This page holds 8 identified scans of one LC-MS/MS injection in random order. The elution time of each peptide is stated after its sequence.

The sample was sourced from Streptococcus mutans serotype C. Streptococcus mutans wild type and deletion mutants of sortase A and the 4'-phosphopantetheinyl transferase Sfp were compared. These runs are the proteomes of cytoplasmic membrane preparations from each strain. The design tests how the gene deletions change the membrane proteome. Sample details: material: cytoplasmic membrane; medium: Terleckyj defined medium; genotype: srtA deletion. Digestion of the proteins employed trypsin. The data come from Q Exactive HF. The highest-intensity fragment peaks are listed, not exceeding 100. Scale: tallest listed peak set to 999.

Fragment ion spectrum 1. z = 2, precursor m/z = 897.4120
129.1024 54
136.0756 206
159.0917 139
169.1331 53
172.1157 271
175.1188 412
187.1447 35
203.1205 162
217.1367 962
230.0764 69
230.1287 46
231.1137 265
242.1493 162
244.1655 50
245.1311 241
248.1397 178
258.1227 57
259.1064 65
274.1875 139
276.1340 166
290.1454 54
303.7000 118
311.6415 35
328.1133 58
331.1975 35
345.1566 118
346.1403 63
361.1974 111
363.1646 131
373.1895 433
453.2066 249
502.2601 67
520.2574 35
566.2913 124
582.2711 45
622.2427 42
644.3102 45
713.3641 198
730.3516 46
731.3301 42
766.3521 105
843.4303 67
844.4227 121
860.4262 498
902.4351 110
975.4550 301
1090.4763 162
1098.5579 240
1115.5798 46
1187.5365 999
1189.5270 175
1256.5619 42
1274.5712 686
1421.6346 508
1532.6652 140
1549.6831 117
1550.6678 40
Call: MIQFSPDDFFIYDR
Match confidence: near certain
Alternative assignments: n/a
Matched peaks:
136.08,imm(Y)
175.12,y1
217.14,a2
242.15,internal-IQ
245.13,b2
248.14,internal-QF-CO
276.13,internal-QF
290.15,y2
328.11,internal-PDD
345.16,internal-QFS-H2O
363.16,internal-QFS
373.19,b3
453.21,y3
520.26,b4
566.29,y4
713.36,y5
766.35,y12-H2O 2+
860.43,y6
975.46,y7
1090.48,y8
1187.54,y9
1256.56,y10-H2O
1274.57,y10
1421.63,y11
1532.67,y12-NH3
1549.68,y12
tR = 119.5 min

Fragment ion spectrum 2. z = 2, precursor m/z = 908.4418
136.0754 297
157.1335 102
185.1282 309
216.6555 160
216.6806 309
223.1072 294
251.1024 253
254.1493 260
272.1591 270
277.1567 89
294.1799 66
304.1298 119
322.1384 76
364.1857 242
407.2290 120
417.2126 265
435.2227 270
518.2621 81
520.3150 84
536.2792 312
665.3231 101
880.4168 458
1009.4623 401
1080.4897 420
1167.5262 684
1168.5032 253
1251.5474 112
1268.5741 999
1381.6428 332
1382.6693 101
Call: LASYLTSAESQENQFK
Match confidence: near certain
Alternative assignments: n/a
Matched peaks:
136.08,imm(Y)
157.13,a2
185.13,b2
223.11,internal-SY-CO
251.10,internal-SY
254.15,b3-H2O
272.16,b3
277.16,y2-NH3
294.18,y2
304.13,internal-ASY-H2O
322.14,internal-ASY
364.19,internal-SYL
407.23,a4
417.21,b4-H2O
435.22,b4
536.28,y4
665.32,y5
880.42,y7
1009.46,y8
1080.49,y9
1167.53,y10
1251.55,y11-NH3
1268.57,y11
1381.64,y12
tR = 61.4 min

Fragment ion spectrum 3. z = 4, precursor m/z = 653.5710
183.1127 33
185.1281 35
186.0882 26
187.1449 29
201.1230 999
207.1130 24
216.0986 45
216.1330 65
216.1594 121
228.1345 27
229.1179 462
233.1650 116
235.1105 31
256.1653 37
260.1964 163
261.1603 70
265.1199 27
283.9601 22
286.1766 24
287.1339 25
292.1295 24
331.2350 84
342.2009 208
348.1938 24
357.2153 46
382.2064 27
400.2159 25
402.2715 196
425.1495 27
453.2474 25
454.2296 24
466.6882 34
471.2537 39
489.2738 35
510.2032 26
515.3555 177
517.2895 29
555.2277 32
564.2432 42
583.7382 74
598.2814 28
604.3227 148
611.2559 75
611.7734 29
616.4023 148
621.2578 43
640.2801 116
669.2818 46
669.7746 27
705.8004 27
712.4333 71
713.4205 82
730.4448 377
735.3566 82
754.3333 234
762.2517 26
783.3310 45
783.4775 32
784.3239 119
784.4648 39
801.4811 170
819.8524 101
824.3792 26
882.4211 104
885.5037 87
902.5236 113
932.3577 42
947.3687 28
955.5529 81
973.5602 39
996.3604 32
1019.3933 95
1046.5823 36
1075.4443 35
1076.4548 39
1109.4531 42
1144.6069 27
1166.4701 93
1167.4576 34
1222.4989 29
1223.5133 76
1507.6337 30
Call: DIIFSPHC[Carbamidomethyl]HDDLGMATANTLAAIK
Match confidence: near certain
Alternative assignments: n/a
Matched peaks:
185.13,internal-LA
186.09,internal-AN
201.12,a2
216.10,internal-NT
229.12,b2
233.17,internal-IF-CO
256.17,internal-LAA
260.20,y2
261.16,internal-IF
286.18,internal-TLA
287.13,internal-TAN
331.24,y3
342.20,b3
348.19,internal-IFS
357.22,y7-NH3 2+
400.22,internal-ANTL
402.27,y4
471.25,b4-H2O
489.27,b4
515.36,y5
611.77,b10 2+
616.40,y6
669.28,b11 2+
712.43,y7-H2O
713.42,y7-NH3
730.44,y7
754.33,b13 2+
783.48,y8-H2O
784.46,y8-NH3
801.48,y8
819.85,b14 2+
885.50,y9-NH3
902.52,y9
955.55,y10-H2O
973.56,y10
1144.61,y12-NH3
tR = 89.9 min

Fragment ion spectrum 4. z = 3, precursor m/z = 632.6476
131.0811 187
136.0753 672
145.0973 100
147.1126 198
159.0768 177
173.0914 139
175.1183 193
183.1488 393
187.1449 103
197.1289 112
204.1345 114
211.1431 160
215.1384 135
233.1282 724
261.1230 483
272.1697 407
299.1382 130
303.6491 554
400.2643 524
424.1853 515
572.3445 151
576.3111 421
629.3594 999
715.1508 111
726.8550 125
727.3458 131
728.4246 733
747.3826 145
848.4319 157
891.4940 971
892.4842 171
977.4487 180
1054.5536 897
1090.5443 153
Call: SAITATNM[Oxidation]LETMTDKPR
Match confidence: near certain
Alternative assignments: n/a
Matched peaks:
131.08,a2
159.08,b2
175.12,y1
272.17,y2
400.26,y3
726.86,y12 2+
747.38,y6
848.43,y7
1090.54,y9
tR = 65.3 min

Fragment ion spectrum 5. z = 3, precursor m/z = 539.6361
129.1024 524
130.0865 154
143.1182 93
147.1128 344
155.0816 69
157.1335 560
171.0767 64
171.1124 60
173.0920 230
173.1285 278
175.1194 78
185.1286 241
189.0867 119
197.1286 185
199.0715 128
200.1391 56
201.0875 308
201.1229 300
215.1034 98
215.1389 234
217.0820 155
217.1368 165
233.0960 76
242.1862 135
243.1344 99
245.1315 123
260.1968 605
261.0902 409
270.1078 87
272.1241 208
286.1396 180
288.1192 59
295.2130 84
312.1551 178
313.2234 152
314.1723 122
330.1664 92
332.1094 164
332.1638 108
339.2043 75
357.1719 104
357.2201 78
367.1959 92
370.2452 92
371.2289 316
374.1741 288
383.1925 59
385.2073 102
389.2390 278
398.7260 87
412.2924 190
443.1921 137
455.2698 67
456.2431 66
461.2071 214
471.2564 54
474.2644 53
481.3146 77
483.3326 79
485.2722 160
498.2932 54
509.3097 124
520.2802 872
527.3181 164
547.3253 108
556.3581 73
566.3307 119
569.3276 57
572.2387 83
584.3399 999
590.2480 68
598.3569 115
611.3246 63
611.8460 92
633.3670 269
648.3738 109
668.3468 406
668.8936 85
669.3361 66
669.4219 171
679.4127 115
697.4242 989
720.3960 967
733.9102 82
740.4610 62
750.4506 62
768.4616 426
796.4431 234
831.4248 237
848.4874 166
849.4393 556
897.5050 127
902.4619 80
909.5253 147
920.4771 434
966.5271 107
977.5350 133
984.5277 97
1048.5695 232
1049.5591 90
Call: KAIVDGLAESIMELK
Match confidence: near certain
Alternative assignments: n/a
Matched peaks:
129.10,y1-H2O
130.09,y1-NH3
143.12,internal-GL-CO
147.11,y1
157.13,internal-AI-CO
171.11,internal-GL
173.09,internal-AE-CO
173.13,internal-SI-CO
185.13,internal-AI
189.09,internal-ES-CO
199.07,internal-ES-H2O
200.14,b2
201.09,internal-AE
201.12,internal-SI
215.10,internal-VD
215.14,internal-EL-CO
217.08,internal-ES
217.14,internal-IM-CO
233.10,internal-ME-CO
242.19,y2-H2O
243.13,internal-EL
245.13,internal-IM
260.20,y2
261.09,internal-ME
270.11,internal-AES-H2O
272.12,internal-VDG
286.14,internal-DGL
288.12,internal-AES
295.21,b3-H2O
312.16,internal-ESI-H2O
313.22,b3
314.17,internal-LAE
330.17,internal-ESI
332.16,internal-SIM
371.23,y3-H2O
374.17,internal-IME
385.21,internal-IVDG
389.24,y3
412.29,b4
461.21,internal-ESIM
509.31,b5-H2O
520.28,y4
527.32,b5
566.33,b6-H2O
584.34,b6
633.37,y5
679.41,b7-H2O
697.42,b7
720.40,y6
750.45,b8-H2O
768.46,b8
831.42,y7-H2O
849.44,y7
897.51,b9
902.46,y8-H2O
920.48,y8
966.53,b10-H2O
984.53,b10
tR = 93.0 min

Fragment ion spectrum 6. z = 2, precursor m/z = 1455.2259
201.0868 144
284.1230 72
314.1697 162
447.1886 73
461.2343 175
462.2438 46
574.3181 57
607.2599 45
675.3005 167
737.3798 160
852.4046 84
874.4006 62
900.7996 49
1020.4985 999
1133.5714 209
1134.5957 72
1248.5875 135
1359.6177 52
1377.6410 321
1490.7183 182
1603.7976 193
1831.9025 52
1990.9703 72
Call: AEIYTNDLGTDILIEDIPADYLDQAK
Match confidence: near certain
Alternative assignments: n/a
Matched peaks:
201.09,b2
284.12,internal-PAD
314.17,b3
461.23,y4
574.32,y5
675.30,b6-NH3
737.38,y6
852.40,y7
1020.50,y9
1133.57,y10
1248.59,y11
1359.62,y12-H2O
1377.64,y12
1490.72,y13
1603.80,y14
1831.90,y16
tR = 130.1 min

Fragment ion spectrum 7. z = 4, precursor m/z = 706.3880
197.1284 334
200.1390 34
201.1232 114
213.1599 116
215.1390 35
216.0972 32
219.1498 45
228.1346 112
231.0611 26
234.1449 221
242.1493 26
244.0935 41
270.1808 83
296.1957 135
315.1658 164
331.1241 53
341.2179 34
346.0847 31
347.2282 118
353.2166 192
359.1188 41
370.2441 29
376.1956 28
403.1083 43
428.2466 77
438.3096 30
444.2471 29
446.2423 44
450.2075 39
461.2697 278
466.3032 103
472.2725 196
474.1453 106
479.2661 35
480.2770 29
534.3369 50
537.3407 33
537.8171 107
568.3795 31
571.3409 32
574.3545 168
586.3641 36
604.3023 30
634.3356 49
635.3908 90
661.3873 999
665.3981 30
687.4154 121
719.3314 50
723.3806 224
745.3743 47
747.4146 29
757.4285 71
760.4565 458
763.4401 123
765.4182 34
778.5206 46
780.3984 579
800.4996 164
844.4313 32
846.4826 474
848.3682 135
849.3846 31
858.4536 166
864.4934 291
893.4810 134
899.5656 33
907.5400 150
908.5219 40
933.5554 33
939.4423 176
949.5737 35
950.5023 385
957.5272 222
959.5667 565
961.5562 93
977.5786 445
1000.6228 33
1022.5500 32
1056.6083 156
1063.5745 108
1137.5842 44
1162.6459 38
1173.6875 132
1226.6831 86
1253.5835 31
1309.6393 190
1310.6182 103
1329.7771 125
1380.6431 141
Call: IVLAHTGATIPVVGIAGDDDFVSINLSK
Match confidence: near certain
Alternative assignments: n/a
Matched peaks:
197.13,internal-PV
200.14,internal-IN-CO
201.12,internal-SI
213.16,b2
215.14,internal-TI
228.13,internal-IN
231.06,internal-DD
234.14,y2
242.15,internal-GIA
244.09,internal-AGD
270.18,internal-VGI
296.20,internal-PVV
315.17,internal-SIN
341.22,internal-INL
347.23,y3
353.22,internal-PVVG
359.12,internal-AGDD
403.11,internal-GDDD
428.25,internal-SINL
444.25,y4-NH3
461.27,y4
466.30,internal-PVVGI
534.34,b5
537.34,internal-PVVGIA
537.82,b11 2+
574.35,y5
635.39,b6
661.39,y6
665.40,b14 2+
760.46,y7
763.44,b8
846.48,b9-H2O
864.49,b9
959.57,b10-H2O
977.58,b10
1022.55,y9
1056.61,b11-H2O
1137.58,y10
1173.69,b12
1309.64,y12
1329.78,b14
1380.64,y13
Probable second peptide in the scan: IKSDSDVLVVIGIGGSYLGAR (3+), giving y7 723.38, b7 745.37, y8 780.40, b8 858.45, y9 893.48, y10 950.50, b9 957.53
tR = 106.3 min

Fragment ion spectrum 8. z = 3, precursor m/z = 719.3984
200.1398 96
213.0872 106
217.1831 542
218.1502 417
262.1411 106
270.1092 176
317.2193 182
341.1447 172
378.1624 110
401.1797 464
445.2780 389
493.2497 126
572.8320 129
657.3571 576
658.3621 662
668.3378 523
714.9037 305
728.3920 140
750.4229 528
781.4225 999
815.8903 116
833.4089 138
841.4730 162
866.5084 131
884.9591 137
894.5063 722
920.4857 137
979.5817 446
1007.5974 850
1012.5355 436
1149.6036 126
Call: REDGPLIILHGNLAPDGAVAK
Match confidence: near certain
Alternative assignments: n/a
Matched peaks:
200.14,y2-H2O
213.09,internal-PD
218.15,y2
270.11,internal-DGP
317.22,y3
341.14,internal-APDG
401.18,b3
445.28,y5
572.83,b10 2+
657.36,y7
658.36,b12 2+
668.34,b6
714.90,b13 2+
728.39,y8
750.42,b14 2+
781.42,b7
841.47,y9
866.51,a8
894.51,b8
920.49,b18 2+
1007.60,b9
1012.54,y11
1149.60,y12
tR = 64.9 min